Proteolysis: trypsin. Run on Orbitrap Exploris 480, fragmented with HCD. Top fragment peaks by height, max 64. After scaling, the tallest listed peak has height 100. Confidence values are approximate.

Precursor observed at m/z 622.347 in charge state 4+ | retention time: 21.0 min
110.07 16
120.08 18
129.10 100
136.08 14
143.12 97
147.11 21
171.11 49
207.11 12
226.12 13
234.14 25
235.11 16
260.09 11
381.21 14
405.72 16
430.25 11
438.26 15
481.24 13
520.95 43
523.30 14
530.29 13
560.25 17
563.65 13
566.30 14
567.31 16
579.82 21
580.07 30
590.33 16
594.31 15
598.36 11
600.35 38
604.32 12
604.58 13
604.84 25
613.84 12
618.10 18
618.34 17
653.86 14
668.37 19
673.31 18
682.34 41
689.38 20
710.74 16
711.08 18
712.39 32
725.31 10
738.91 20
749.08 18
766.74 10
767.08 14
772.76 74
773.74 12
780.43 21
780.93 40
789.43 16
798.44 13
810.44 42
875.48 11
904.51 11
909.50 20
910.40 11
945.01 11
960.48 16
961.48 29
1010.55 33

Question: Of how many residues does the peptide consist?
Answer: 24 amino acid residues.

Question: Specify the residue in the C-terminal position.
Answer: That is lysine (K).

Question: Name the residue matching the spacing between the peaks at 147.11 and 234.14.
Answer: The spacing comes out at 87.03. That corresponds to serine (S), residue mass 87.03.

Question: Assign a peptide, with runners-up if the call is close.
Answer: AVADKLAEKHGGSIVTVKDSVFSK (very high, 99%)

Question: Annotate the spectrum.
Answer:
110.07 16 imm. H
120.08 18 imm. F
129.10 100 y1-H2O
136.08 14 ?
143.12 97 a2
147.11 21 y1
171.11 49 b2
207.11 12 internal FS-CO
226.12 13 ?
234.14 25 y2
235.11 16 internal FS
260.09 11 ?
381.21 14 y3
405.72 16 y7++
430.25 11 ?
438.26 15 ?
481.24 13 ?
520.95 43 y15+++
523.30 14 b10-H2O++
530.29 13 ?
560.25 17 ?
563.65 13 y16+++
566.30 14 ?
567.31 16 y5
579.82 21 y22++++
580.07 30 y22++++ M+1
590.33 16 ?
594.31 15 ?
598.36 11 b6
600.35 38 ?
604.32 12 ?
604.58 13 y23++++
604.84 25 y23++++ M+1
613.84 12 ?
618.10 18 ?
618.34 17 ?
653.86 14 ?
668.37 19 ?
673.31 18 ?
682.34 41 y6
689.38 20 b14++
710.74 16 y20+++
711.08 18 ?
712.39 32 y14++
725.31 10 ?
738.91 20 b15++
749.08 18 y21+++
766.74 10 ?
767.08 14 ?
772.76 74 y22+++
773.74 12 ?
780.43 21 b8-H2O
780.93 40 y15++
789.43 16 ?
798.44 13 b8
810.44 42 y7
875.48 11 ?
904.51 11 ?
909.50 20 y8
910.40 11 ?
945.01 11 y18++
960.48 16 ?
961.48 29 ?
1010.55 33 y9